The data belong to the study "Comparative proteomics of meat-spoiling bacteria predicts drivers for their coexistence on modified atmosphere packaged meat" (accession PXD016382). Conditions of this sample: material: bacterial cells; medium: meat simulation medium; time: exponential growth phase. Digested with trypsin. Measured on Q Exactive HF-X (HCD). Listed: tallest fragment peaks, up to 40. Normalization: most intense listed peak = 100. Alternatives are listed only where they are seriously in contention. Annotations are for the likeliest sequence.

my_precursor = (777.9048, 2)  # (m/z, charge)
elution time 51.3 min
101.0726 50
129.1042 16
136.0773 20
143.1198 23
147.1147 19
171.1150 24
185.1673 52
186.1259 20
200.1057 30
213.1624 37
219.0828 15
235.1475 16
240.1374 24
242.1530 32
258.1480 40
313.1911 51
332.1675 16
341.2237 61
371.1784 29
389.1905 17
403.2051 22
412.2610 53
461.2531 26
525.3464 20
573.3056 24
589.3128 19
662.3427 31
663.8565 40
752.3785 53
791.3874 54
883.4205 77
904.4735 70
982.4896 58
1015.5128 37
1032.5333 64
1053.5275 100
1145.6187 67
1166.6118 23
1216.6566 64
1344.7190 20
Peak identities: {"461.2531": "y4", "589.3128": "y5 +Q", "752.3785": "y6 +Y", "883.4205": "y7 +M", "982.4896": "y8 +V", "1053.5275": "y9 +A", "1166.6118": "y10 +I", "171.1150": "b2 +AV", "258.1480": "b3 +S", "389.1905": "b4 +M", "240.1374": "b3-H2O", "371.1784": "b4-H2O", "143.1198": "a2", "332.1675": "internal SMI", "403.2051": "internal SMIA", "101.0726": "imm(Q)", "136.0773": "imm(Y)"}
Interpretation: AVSMIAVMYQGQTR (confidence 0.99)
Calculated monoisotopic mass: 1553.7694 Da | Mass error: +16.5 ppm | Intensity explained: 41% | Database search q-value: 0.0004 | Residues the ladder does not order: A1-V2, G11-R14